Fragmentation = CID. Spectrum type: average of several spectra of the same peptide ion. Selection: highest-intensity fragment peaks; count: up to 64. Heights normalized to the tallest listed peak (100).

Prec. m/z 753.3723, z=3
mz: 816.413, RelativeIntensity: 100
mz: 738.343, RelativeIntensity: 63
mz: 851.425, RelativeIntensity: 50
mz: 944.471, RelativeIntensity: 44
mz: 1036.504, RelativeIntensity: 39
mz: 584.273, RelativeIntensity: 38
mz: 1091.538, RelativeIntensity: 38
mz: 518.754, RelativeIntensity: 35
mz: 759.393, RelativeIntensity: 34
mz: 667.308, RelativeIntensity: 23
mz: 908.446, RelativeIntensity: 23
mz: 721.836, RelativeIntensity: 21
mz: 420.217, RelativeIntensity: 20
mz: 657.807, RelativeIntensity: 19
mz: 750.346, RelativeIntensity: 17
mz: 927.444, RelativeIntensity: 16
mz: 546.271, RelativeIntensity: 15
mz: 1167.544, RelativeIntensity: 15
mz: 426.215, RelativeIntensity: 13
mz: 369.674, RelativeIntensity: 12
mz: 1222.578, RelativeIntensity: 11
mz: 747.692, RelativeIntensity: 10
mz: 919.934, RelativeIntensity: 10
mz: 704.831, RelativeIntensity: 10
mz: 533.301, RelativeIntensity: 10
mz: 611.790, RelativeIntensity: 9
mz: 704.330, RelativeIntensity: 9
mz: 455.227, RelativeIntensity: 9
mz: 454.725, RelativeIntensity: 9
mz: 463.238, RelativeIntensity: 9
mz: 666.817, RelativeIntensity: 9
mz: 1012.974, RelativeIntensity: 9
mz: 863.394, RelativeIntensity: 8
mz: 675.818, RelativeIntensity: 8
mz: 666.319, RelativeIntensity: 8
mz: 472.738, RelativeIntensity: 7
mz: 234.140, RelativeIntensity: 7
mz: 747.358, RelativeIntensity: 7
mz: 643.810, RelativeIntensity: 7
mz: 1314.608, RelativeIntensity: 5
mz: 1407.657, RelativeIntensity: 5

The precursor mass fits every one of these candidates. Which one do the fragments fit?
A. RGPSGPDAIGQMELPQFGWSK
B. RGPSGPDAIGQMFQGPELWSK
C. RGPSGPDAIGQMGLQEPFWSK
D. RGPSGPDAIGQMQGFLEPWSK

Candidate B. Matching the b and y ions to the spectrum gives 23 for A, 33 for B, 23 for C and 25 for D.

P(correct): 0.99
Ions assigned:
- y2, 234.140
- b8^2+, 369.674
- y3, 420.217
- b9^2+, 426.215
- b10^2+, 454.725
- b5, 455.227
- y8^2+, 472.738
- b11^2+, 518.754
- y4, 533.301
- y9^2+, 546.271
- b12^2+, 584.273
- y10^2+, 611.790
- b13^2+, 657.807
- y11-H2O^2+, 666.817
- b7, 667.308
- y11^2+, 675.818
- y12^2+, 704.330
- y12^2+ iso1, 704.831
- b14^2+, 721.836
- b8, 738.343
- precursor-H2O^3+, 747.358
- precursor-NH3^3+, 747.692
- b15^2+, 750.346
- y6, 759.393
- y7, 816.413
- b9, 851.425
- b17^2+, 863.394
- b10, 908.446
- b18^2+, 919.934
- y8-NH3, 927.444
- y8, 944.471
- b19^2+, 1012.974
- b11, 1036.504
- y9, 1091.538
- b12, 1167.544
- y10, 1222.578
- b13, 1314.608
- y12, 1407.657